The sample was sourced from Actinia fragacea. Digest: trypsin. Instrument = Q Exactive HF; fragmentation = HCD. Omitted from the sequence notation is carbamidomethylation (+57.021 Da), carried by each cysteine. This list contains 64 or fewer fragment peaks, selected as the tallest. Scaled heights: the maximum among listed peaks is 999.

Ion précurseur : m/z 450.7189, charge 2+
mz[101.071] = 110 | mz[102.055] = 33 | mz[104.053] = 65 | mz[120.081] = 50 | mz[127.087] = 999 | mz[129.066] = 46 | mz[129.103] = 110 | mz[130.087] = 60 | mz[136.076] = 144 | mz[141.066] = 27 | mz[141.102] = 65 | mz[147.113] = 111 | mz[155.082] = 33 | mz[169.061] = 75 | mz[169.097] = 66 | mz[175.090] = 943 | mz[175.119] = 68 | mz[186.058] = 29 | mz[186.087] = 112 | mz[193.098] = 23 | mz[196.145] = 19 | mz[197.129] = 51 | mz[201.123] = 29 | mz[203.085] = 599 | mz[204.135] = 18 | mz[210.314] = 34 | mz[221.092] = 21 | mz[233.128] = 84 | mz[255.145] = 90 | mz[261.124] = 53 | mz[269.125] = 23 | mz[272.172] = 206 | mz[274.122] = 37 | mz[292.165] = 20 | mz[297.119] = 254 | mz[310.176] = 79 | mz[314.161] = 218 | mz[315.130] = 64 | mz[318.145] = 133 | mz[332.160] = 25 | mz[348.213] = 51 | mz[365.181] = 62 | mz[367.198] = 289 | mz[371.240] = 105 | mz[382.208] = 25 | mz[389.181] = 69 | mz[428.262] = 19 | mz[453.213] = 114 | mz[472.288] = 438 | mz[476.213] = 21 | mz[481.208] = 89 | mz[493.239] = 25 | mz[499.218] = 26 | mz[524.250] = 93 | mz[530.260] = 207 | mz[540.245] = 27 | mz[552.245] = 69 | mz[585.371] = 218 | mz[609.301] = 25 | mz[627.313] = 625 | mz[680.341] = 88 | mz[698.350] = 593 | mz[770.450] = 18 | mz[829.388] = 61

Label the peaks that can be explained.
ion	m/z
imm M	104.05
y1-H2O	129.10
y1-NH3	130.09
imm Y	136.08
internal AP-CO	141.10
y1	147.11
internal AP	169.10
a2	175.09
internal YG-CO	193.10
b2	203.09
internal YG	221.09
internal PY-CO	233.13
internal PY	261.12
b3	274.12
y2-H2O	292.17
y2	310.18
y5²⁺	314.16
internal PYG	318.15
internal APY	332.16
y3	367.20
internal APYG	389.18
internal PYGY	481.21
y4	530.26
y5	627.31
y6	698.35
y7	829.39

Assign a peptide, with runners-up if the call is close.
1. AMAPYGYK: 0.99
Probably mixed in: EGQITVPR (2+, m/z 450.25): y1 175.12, y2 272.17, b3 315.13, y3 371.24, y4 472.29, y5 585.37, y7 770.45